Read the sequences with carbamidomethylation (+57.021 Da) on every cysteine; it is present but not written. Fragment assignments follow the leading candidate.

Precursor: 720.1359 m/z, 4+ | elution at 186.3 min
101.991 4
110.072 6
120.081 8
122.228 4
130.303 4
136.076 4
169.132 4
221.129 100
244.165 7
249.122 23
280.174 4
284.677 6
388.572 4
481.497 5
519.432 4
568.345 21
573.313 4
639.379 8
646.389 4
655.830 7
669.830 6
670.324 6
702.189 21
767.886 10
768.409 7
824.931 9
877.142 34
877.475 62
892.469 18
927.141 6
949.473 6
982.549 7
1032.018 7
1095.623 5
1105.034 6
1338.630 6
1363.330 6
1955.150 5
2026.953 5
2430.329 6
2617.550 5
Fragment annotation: y2 244.165, y5 568.345, y5²⁺ 284.677, y6 639.379, y9 982.549, y10 1095.623, y16²⁺ 892.469, y23³⁺ 877.142, b2 249.122, a2 221.129, immonium H 110.072, immonium F 120.081, immonium Y 136.076, y23³⁺ M+1 877.475
What it could be:
1) TFYNELRVAPDEHPILLTEAPLNPK, probability 90%
Elemental formula: C132H205N33O39; Monoisotopic mass: 2876.5072 Da; Precursor error: +2.5 ppm; Explained intensity: 65%; Cleavages seen: 7 of 24; Protein: Beta-actin-like protein 2 (ACTBL2, Q562R1); Location: 90-114; Protein's organism: Homo sapiens; Order not fixed by the main ion series: T1-F2, Y3-A9, P10-I15, L17-E19, P21-N23, P24-K25

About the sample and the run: Species of origin: Homo sapiens. Sample conditions: material: colorectal tissue, microdissected cells (FFPE); clinical group: normal mucosa. Ions fragmented via HCD.